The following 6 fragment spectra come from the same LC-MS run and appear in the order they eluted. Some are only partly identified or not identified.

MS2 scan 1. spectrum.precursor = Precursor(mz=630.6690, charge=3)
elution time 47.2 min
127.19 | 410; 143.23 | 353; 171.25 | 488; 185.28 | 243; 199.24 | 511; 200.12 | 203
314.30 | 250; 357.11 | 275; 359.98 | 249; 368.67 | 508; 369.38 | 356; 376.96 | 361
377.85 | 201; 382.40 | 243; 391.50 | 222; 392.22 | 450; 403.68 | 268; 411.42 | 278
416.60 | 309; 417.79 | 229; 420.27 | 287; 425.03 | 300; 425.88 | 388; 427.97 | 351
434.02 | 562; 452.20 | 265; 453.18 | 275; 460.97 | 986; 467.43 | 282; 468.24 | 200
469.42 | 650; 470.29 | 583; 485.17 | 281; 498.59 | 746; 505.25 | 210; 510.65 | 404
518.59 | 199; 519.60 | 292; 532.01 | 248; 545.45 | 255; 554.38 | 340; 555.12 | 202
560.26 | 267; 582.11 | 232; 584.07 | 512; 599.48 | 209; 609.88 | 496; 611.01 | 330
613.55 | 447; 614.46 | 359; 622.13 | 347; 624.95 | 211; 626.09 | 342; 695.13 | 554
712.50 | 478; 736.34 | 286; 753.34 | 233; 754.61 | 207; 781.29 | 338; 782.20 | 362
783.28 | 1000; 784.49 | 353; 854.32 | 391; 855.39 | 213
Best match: not identified

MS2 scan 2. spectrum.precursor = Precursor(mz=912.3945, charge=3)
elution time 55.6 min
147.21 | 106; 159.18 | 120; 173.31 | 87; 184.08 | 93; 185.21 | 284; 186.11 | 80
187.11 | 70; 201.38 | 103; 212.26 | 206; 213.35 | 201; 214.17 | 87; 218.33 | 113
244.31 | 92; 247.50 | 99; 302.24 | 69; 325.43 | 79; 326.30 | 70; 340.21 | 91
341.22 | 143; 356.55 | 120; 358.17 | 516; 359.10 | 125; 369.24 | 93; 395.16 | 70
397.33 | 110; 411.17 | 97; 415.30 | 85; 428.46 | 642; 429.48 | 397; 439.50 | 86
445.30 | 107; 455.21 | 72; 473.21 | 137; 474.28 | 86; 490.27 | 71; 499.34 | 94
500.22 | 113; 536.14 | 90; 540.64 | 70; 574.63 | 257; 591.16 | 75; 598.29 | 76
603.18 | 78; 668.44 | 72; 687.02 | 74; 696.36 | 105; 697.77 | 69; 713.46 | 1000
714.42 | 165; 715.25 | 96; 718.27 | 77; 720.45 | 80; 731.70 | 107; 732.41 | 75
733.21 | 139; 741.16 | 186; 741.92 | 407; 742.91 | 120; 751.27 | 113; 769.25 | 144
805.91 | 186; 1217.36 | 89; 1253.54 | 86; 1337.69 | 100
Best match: NDQDTWDYTNPNLSGQGDPGSNPNK via the M+1 peak
Match confidence: 45%
Alternative assignments: NDQDTWDYTNPNLSGQGDPGSNPN[+0.9840]K (confidence 20%); NDQDTWDYTNPN[+0.9840]LSGQGDPGSNPNK (confidence 10%); NDQDTWDYTNPNLSGQGDPGSN[+0.9840]PNK (confidence 5%); something else (confidence 20%)
Identified fragments, taking the likeliest candidate:
- 147.21: y1 +K
- 713.46: y7
- 473.21: b4
- 1253.54: b10
- 598.29: y6-H2O
- 696.36: y7-NH3
- 340.21: b3-H2O or y3-H2O
- 341.22: y3-NH3 or b3-NH3
- 358.17: y3 or b3
- 733.21: b12++ or y15-NH3++
- 159.18: imm. W
- 714.42: y7 13C

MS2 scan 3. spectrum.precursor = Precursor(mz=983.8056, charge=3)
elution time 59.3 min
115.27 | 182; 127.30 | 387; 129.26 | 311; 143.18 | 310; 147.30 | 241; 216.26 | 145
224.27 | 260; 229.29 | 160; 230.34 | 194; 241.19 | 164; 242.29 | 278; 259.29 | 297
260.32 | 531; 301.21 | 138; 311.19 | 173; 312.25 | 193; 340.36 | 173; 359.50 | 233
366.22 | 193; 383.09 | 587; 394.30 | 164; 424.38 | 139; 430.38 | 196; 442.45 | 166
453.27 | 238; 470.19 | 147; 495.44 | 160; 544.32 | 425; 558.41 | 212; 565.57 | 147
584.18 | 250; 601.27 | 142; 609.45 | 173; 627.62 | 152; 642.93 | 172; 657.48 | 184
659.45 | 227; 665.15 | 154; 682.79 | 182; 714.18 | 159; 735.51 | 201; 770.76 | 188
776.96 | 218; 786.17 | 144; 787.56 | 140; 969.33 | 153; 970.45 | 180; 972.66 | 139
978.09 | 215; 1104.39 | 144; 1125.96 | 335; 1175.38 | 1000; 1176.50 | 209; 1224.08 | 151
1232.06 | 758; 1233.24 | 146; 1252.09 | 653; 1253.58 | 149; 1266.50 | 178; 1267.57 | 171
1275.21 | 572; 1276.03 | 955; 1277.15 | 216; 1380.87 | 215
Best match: no peptide assigned

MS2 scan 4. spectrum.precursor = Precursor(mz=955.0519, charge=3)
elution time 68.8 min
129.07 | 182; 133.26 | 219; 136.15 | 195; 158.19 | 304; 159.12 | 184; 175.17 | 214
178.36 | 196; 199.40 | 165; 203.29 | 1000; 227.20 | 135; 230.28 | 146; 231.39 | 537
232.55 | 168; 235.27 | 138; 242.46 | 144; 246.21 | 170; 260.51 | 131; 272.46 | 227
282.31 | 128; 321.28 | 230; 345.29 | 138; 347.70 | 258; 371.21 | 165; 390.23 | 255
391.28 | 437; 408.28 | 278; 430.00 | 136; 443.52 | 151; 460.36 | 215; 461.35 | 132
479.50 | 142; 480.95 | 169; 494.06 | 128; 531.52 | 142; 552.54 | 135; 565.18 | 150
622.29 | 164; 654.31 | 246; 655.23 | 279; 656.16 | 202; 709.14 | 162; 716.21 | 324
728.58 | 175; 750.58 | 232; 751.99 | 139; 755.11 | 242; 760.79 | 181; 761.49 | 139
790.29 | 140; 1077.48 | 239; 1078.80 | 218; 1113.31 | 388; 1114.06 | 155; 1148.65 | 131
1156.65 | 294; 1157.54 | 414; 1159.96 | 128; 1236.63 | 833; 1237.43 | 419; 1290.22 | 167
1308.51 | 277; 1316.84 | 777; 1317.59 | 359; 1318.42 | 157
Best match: MVC[+57.0215]C[+57.0215]SAWSEDHPIC[+57.0215]N[+0.9840]LFTC[+57.0215]GFDR
Match confidence: 70%
Alternative assignments: MVC[+57.0215]C[+57.0215]SAWSEDHPIC[+57.0215]NLFTC[+57.0215]GFDR via the M+1 peak (confidence 25%)
Deamidation and a 13C precursor both add about 1 Da.
Identified fragments, taking the likeliest candidate:
- 175.17: y1 +R
- 494.06: y4 +GFD
- 654.31: y5 +C[+57.0215]
- 1113.31: y18++
- 1316.84: y21++ +C[+57.0215]C[+57.0215]S
- 231.39: b2 +MV
- 391.28: b3 +C[+57.0215]
- 709.14: b6 +C[+57.0215]SA
- 158.19: y1-NH3
- 203.29: a2

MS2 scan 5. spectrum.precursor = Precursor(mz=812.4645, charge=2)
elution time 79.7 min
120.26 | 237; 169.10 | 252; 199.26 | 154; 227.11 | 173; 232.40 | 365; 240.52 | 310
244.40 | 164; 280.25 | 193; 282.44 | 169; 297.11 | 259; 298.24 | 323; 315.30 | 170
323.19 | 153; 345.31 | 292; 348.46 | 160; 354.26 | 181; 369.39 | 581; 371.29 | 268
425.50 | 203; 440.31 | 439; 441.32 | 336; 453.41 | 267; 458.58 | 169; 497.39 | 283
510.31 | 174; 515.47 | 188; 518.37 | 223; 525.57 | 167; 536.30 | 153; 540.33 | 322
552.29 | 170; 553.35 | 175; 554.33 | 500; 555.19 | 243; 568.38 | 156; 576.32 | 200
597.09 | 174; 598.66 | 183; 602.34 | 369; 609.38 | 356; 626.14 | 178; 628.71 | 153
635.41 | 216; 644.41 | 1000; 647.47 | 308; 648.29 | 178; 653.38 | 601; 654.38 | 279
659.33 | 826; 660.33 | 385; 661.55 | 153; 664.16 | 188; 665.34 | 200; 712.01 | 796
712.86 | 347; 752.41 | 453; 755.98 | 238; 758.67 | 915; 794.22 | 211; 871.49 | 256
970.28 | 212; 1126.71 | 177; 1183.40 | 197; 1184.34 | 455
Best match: [+43.0058]-ASPAAGGVVIVGSGLIGR
Match confidence: 85%
Alternative assignments: something else (confidence 15%)
Identified fragments:
- 232.40: y2 +GR
- 345.31: y3 +I
- 458.58: y4 +L
- 515.47: y5 +G
- 602.34: y6 +S
- 659.33: y7 +G
- 758.67: y8 +V
- 871.49: y9 +I
- 1126.71: y12 +GVV
- 712.01: y16++
- 440.31: y4-H2O
- 497.39: y5-H2O
- 660.33: y7 13C

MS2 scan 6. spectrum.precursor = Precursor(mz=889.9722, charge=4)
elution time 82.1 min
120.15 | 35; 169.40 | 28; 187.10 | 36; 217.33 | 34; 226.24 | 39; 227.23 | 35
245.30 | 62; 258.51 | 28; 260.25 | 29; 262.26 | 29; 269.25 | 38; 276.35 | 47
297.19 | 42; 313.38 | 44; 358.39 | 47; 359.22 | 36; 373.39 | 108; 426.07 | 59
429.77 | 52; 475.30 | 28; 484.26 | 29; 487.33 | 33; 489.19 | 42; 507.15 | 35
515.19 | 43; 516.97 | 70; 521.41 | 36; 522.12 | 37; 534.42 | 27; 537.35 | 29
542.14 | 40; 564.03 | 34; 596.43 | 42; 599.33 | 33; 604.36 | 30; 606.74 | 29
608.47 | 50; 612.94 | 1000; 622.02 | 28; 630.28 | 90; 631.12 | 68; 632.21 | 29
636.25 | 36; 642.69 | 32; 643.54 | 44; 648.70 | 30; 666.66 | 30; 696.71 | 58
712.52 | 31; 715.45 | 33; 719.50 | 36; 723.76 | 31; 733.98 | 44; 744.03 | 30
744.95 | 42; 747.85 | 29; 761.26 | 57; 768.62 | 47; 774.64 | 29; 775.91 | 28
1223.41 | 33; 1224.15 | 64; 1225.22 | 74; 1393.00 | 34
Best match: unassigned

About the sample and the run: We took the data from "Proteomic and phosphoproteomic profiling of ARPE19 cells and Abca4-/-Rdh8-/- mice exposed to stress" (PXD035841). The study covers Homo sapiens and Mus musculus. Sample details: genotype: Abca4-/-Rdh8-/- double knockout; material: retina. The proteins had been digested by trypsin. The fragmentation method was HCD, and the measurements were made on Orbitrap Fusion Lumos. Expect fragment mass errors of up to 0.5 m/z.